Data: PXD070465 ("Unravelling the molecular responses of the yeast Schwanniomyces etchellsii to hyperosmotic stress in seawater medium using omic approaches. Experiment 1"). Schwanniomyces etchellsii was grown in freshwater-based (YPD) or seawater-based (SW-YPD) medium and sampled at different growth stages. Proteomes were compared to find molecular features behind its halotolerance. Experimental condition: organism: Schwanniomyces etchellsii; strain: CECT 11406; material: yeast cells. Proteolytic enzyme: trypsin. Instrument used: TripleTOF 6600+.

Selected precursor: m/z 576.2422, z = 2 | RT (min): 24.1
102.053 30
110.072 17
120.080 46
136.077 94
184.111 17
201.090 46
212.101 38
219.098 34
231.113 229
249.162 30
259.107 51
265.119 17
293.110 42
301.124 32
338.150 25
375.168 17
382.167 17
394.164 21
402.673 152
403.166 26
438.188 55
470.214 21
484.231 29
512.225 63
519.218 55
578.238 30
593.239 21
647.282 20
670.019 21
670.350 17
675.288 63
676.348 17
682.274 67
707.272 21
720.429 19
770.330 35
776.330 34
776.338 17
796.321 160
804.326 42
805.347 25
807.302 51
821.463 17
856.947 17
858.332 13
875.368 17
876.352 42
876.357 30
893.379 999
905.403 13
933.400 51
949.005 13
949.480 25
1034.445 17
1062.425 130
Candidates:
#1 (pyro)-QFPNYHYEA (99%)
Molecular formula: C55H66N12O16; Precursor mass error: -1.8 ppm; Intensity explained: 77%; Order taken from the database: Q1-F2
Explained peaks: imm H 110.072; imm F 120.080; imm Y 136.077; y2-H2O 201.090; internal-PN 212.101; y2 219.098; a2 231.113; b2 259.107; internal-YE-CO 265.119; internal-YE 293.110; b3-H2O 338.150; internal-PNY 375.168; y3 382.167; y7-H2O²⁺ 438.188; internal-PNYH 512.225; y4 519.218; internal-NYHY 578.238; internal-YHYE 593.239; internal-PNYHY 675.288; y5 682.274; b6 770.330; y6 796.321; internal-PNYHYE 804.326; y7-H2O 875.368; y7-NH3 876.352; y7 893.379; b7 933.400; b8 1062.425